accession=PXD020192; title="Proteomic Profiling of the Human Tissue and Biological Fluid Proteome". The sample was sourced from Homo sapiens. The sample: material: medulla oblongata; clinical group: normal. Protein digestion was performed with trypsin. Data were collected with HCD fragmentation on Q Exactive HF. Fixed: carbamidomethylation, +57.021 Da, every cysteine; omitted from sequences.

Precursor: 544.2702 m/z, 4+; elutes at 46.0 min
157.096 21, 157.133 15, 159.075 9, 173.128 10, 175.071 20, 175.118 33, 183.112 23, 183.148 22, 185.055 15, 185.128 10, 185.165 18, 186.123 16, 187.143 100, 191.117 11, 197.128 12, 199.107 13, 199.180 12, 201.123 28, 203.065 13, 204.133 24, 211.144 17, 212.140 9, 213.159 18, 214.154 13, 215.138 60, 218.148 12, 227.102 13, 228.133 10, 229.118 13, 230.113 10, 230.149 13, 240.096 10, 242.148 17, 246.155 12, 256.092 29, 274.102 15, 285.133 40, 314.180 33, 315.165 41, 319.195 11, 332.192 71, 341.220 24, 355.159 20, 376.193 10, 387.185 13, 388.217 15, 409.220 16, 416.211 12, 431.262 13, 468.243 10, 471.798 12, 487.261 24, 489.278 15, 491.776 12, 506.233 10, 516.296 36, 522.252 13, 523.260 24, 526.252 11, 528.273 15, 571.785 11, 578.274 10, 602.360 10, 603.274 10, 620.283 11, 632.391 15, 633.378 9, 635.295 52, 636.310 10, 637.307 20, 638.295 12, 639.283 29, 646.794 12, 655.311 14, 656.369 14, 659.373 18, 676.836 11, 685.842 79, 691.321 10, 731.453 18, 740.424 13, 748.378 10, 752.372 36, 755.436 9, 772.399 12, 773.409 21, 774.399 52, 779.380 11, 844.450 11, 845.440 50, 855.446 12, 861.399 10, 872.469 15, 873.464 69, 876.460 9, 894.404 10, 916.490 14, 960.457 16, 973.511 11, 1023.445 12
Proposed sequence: FHPEQLITGKEDAANNYAR, 99%
PTMs: none
Chemical formula: C95H144N28O31
Calculated mass: 2173.0552 Da
Cleavages seen: 12 of 18
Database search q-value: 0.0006
Ion assignments: 175.118: y1, 246.155: y2, 285.133: b2, 409.220: y3, 506.233: y4-NH3, 523.260: y4, 620.283: y5-NH3, 637.307: y5, 639.283: b5, 646.794: y12-NH3++, 655.311: y12++, 691.321: y6-NH3, 752.372: b6, 779.380: y7, 894.404: y8, 1023.445: y9